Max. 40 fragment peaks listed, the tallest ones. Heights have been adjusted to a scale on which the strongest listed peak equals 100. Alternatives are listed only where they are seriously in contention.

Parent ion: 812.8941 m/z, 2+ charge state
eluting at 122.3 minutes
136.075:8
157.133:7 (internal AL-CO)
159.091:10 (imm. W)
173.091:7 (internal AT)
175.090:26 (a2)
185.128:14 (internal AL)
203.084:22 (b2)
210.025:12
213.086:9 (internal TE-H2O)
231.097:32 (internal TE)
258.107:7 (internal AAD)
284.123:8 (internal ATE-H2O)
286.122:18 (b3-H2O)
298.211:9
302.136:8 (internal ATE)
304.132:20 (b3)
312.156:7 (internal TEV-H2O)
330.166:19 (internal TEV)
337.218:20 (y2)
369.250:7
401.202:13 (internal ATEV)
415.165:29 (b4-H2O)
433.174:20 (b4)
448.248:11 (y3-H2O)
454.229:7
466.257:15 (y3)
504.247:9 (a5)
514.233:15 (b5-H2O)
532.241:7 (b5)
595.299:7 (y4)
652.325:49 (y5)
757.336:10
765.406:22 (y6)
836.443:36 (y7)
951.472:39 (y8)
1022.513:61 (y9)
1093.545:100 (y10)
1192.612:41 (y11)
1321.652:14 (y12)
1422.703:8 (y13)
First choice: MATEVAADALGEEWK(+4.03), 99%
PTMs: a SILAC label on K15 | Chemical formula: C70H105[2H]4N17O25S | Monoisotopic mass: 1623.7752 Da | Mass error: -1.0 ppm | Intensity explained: 93% | Bonds covered: 12 of 14 | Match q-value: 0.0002 | Neutral mass: 1623.774 Da | Order not shown by the fragments: M1-A2, W14-K15

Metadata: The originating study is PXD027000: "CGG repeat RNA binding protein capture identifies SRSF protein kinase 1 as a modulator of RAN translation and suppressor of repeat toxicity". The sample analysed here came from Homo sapiens. The sample: strain: HEK293T; material: cells; extract: FLAG pull-down of PP7-tagged RNA. Proteolysis was carried out with trypsin. MS2 spectra: HCD, acquired on Orbitrap Fusion.